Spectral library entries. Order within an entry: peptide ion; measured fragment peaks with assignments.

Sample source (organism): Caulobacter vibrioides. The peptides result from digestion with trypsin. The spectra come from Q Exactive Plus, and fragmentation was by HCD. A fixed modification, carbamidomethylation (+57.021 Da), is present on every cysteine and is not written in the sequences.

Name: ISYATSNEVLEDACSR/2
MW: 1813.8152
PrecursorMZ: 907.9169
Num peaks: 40
136.0757 100 imm. Y
173.0920 5 internal AT
173.1284 10 a2
175.1187 5 y1
183.1129 3 b2-H2O
201.1231 18 b2
207.1125 4 internal YA-CO
223.1075 11 internal SY-CO
228.7124 10
235.1078 12 internal YA
244.0929 14 internal NE
251.1021 12 internal SY
262.1509 10 y2
318.1432 5
322.1391 16 internal SYA
331.1255 5 internal SNE
346.1751 40 b3-H2O
364.1858 18 b3
387.1654 5
405.1743 16
422.1813 11 y3
435.2256 5 b4
493.2188 46 y4
518.2627 4 b5-H2O
608.2468 38 y5
719.2768 4 y6-H2O
737.2872 49 y6
850.3710 93 y7
866.3893 3 b8
949.4421 55 y8
1060.4709 10 y9-H2O
1078.4789 30 y9
1192.5242 38 y10
1279.5593 78 y11
1362.5961 3 y12-H2O
1370.7161 10
1380.6075 64 y12
1451.6434 34 y13
1614.6954 5 y14
1701.7288 5 y15
Probability correct: 99%